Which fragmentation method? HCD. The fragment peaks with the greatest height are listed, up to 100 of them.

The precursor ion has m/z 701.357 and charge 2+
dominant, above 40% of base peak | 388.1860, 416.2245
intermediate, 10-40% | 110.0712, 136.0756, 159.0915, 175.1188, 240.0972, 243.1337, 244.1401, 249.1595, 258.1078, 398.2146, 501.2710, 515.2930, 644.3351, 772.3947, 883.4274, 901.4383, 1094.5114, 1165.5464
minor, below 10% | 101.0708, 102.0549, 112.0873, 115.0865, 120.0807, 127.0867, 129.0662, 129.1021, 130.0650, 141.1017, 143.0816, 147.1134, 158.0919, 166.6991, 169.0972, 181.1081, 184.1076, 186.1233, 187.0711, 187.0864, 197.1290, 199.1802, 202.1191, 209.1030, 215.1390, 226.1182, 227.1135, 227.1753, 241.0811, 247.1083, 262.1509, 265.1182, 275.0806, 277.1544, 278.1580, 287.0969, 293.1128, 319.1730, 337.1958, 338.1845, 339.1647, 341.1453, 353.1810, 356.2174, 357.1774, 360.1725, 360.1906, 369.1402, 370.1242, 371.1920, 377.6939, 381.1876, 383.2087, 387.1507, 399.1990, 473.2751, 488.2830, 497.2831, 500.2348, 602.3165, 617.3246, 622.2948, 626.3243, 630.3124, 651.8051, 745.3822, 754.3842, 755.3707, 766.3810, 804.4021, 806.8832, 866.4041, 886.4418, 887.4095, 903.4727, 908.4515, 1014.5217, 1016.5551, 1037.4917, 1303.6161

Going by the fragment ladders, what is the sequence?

At charge 2+, a precursor m/z of 701.357 gives a neutral mass of 1400.699 Da.

y ions, from the C-terminus, starting at water plus a proton (19.018):
y1 175.1188: +156.1010 = R
y2 262.1509: +87.0321 = S
y3 319.1730: +57.0221 = G
y4 416.2245: +97.0515 = P
y5 515.2930: +99.0685 = V
y6 644.3351: +129.0421 = E
y7 772.3947: +128.0596 = Q
y8 901.4383: +129.0436 = E
y9 1014.5217: +113.0834 = L/I
Spacing between the final y ion and MH+: 387.19 = a gap of unknown composition

Reading the b ions from the N-terminus, with a proton (1.007) as the start:
b? 388.1860: +387.1787 = a gap of unknown composition
b? 501.2710: +113.0850 = L/I
b? 630.3124: +129.0414 = E
b? 887.4095: +257.0971 = a gap that fits A + W, or C(+57.02) + P, or E + Q (order open)

From these steps alone: [gap 387.1787]LEQEVPGSR. Leu and Ile weigh the same, so both are written L.

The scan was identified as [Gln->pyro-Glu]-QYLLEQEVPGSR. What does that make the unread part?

The gap of 387.1787 is [Gln->pyro-Glu]-QYL, calculated 387.179.
Total: 1400.694 Da calculated, 1400.699 Da from the precursor.

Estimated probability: 0.99
Ion assignments:
y_1: 175.1188
y_2: 262.1509
y_3: 319.1730
y_4: 416.2245
y_5: 515.2930
y_6: 644.3351
y_7: 772.3947
y_8: 901.4383
y_9: 1014.5217
b_3: 388.1860
b_4: 501.2710
b_5: 630.3124
b_7: 887.4095
y_1-NH3: 158.0919
y_2-H2O: 244.1401
y_4-H2O: 398.2146
y_4-NH3: 399.1990
y_5-H2O: 497.2831
y_6-H2O: 626.3243
y_7-H2O: 754.3842
y_7-NH3: 755.3707
y_7-H2O(2+): 377.6939
y_8-H2O: 883.4274
a_2: 247.1083
a_3: 360.1906
a_4: 473.2751
a_5: 602.3165
int(VP): 197.1290
int(LL-CO): 199.1802
int(LE-CO): 215.1390
int(LL): 227.1753
int(EQ-H2O): 240.0972
int(LE): 243.1337
int(YL-CO): 249.1595
int(EQ): 258.1078
int(YL): 277.1544
int(QEV-H2O): 339.1647
int(LEQ-H2O): 353.1810
int(LLE): 356.2174
int(QEV): 357.1774
int(EQE-H2O): 369.1402
int(LEQ): 371.1920
int(EQE): 387.1507
int(LEQE): 500.2348
Imm-Q: 101.0708
Imm-E: 102.0549
Imm-R-NH3: 112.0873
Imm-Y: 136.0756